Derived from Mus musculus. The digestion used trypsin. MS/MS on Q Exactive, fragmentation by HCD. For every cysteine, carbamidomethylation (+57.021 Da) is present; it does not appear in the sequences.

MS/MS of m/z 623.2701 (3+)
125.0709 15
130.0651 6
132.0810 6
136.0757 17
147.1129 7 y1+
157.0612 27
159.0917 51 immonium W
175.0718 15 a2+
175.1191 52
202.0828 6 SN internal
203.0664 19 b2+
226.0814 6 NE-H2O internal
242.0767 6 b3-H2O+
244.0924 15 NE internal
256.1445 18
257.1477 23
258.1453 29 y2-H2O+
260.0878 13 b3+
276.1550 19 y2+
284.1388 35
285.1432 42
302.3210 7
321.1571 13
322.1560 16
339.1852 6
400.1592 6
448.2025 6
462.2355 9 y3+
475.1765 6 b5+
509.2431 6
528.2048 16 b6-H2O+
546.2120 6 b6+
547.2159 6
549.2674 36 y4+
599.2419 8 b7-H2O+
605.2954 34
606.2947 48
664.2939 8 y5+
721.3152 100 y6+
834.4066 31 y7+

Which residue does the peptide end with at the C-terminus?
K = lysine.

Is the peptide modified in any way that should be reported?
None to report.

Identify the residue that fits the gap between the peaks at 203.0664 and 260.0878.
The two peaks differ by 57.0214; this matches glycine (G), residue mass 57.0215.

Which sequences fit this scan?
1) SDGSQAASSNELGDSWEK, probability 0.99

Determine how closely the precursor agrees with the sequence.
Referenced to the computed m/z of 623.2695, the error is +0.9 ppm.